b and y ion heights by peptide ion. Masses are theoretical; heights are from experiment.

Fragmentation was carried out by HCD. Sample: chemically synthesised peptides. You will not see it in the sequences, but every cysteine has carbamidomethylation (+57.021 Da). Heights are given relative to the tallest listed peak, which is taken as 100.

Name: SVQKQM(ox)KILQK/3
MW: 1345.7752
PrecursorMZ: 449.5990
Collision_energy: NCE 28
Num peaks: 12
147.113 100 y1
187.108 34 b2
275.171 32 y2
388.255 14 y3
443.261 14 b4
480.271 5 b8 2+
501.340 10 y4
516.815 45 y8 2+
571.320 6 b5
580.845 99 y9 2+
600.842 34 b10 2+
630.379 15 y10 2+

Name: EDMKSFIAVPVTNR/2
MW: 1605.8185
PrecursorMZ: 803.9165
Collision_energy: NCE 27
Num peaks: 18
175.119 3 y1
245.077 11 b2
376.117 7 b3
390.210 2 y3
504.212 9 b4
586.331 100 y5
591.244 13 b5
616.362 22 y11 2+
681.882 37 y12 2+
685.399 33 y6
738.313 14 b6
756.436 72 y7
851.397 16 b7
869.520 39 y8
922.434 9 b8
1016.589 39 y9
1021.502 26 b9
1103.621 67 y10

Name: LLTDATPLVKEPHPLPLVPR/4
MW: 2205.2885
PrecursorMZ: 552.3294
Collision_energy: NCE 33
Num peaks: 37
175.119 3 y1
186.124 1 y3 2+
227.175 38 b2
272.172 9 y2
291.192 26 y5 2+
328.223 3 b3
347.734 1 y6 2+
371.240 5 y3
396.261 10 y7 2+
443.250 1 b4
464.790 6 y8 2+
484.324 4 y4
513.316 22 y9 2+
531.328 29 y14 3+
565.010 7 y15 3+
577.838 2 y10 2+
581.377 100 y5
588.689 3 y16 3+
615.335 1 b6
627.031 4 y17 3+
641.885 13 y11 2+
660.714 18 y18 3+
691.419 14 y12 2+
698.409 4 y19 3+
708.398 1 b13 2+
747.961 7 y13 2+
791.514 45 y7
796.488 70 y14 2+
847.012 7 y15 2+
882.530 5 y16 2+
928.573 1 y8
940.044 2 y17 2+
990.568 1 y18 2+
1025.625 18 y9
1154.668 5 y10
1282.763 2 y11
1381.831 1 y12

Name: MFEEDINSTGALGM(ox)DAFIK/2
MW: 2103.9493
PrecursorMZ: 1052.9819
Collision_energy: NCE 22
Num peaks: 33
147.113 26 y1
260.197 26 y2
279.116 22 b2
407.265 22 y3
408.159 21 b3
478.302 14 y4
537.201 16 b4
593.329 15 y5
652.228 49 b5
740.365 10 y6
765.312 50 b6
797.386 88 y7
849.406 8 y16 2+
879.355 29 b7
910.470 46 y8
913.927 21 y17 2+
966.387 17 b8
981.507 22 y9
987.462 8 y18 2+
1038.529 95 y10
1067.435 17 b9
1124.456 5 b10
1139.577 49 y11
1195.494 19 b11
1226.609 60 y12
1308.578 24 b12
1340.651 100 y13
1365.599 5 b13
1453.736 16 y14
1568.762 24 y15
1697.805 5 y16
1698.699 11 b16
1845.767 9 b17

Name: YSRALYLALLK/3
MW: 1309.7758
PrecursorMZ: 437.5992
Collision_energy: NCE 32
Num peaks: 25
147.113 47 y1
204.106 1 b3 2+
222.663 1 y4 2+
239.624 2 b4 2+
251.103 1 b2
260.197 69 y2
279.205 3 y5 2+
296.166 4 b5 2+
360.736 2 y6 2+
373.281 35 y3
377.698 2 b6 2+
407.204 15 b3
444.318 97 y4
478.241 23 b4
530.847 4 y9 2+
557.402 52 y5
574.364 44 y10 2+
591.325 100 b5
720.465 18 y6
754.388 86 b6
833.549 1 y7
867.472 10 b7
904.587 1 y8
938.509 8 b8
1051.594 2 b9

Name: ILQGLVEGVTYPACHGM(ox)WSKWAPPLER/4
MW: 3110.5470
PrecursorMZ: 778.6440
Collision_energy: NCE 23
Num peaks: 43
175.119 7 y1
227.175 79 b2
306.179 11 y5 2+
355.234 47 b3
412.255 30 b4
434.737 2 y7 2+
498.785 2 y8 2+
514.298 3 y4
525.340 29 b5
542.301 1 y9 2+
611.351 43 y5
614.624 2 y15 3+
624.408 14 b6
635.341 2 y10 2+
646.975 39 y16 3+
682.388 14 y6
701.329 14 y17 3+
735.012 26 y18 3+
737.369 6 y12 2+
753.451 10 b7
768.035 10 y19 3+
787.042 70 y20 3+
805.898 9 y13 2+
810.472 6 b8
830.056 77 y21 3+
863.079 80 y22 3+
868.468 17 y7
885.914 4 y14 2+
899.110 6 b24 3+
900.774 14 y23 3+
909.540 5 b9
919.781 84 y24 3+
921.432 8 y15 2+
962.467 65 y25 3+
969.959 100 y16 2+
996.562 2 y8
1000.162 7 y26 3+
1051.490 22 y17 2+
1102.014 41 y18 2+
1151.548 5 y19 2+
1180.059 20 y20 2+
1244.580 17 y21 2+
1294.115 7 y22 2+

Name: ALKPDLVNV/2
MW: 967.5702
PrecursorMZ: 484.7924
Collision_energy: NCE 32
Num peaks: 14
118.086 31 y1
185.128 13 b2
232.129 64 y2
263.155 2 b5 2+
313.223 6 b3
319.697 3 b6 2+
331.198 2 y3
525.303 16 b5
638.387 100 b6
656.361 6 y6
737.456 44 b7
784.456 20 y7
851.499 15 b8
897.540 1 y8

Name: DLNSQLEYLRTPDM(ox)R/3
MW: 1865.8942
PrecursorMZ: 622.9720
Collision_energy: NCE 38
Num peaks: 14
175.119 38 y1
229.118 49 b2
322.154 100 y2
343.161 10 b3
430.193 6 b4
452.737 6 y7 2+
534.269 17 y8 2+
598.790 19 y9 2+
635.282 3 y5
655.332 23 y10 2+
719.361 5 y11 2+
762.877 16 y12 2+
819.899 19 y13 2+
876.441 5 y14 2+

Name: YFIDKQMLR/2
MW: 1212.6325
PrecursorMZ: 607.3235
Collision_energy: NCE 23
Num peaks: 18
175.119 14 y1
288.203 7 y2
311.139 86 b2
338.202 5 y5 2+
395.716 9 y6 2+
419.243 8 y3
424.223 13 b3
452.258 100 y7 2+
525.792 63 y8 2+
539.250 19 b4
547.302 33 y4
667.345 5 b5
675.397 43 y5
790.424 88 y6
795.404 4 b6
903.508 94 y7
926.444 5 b7
1039.528 14 b8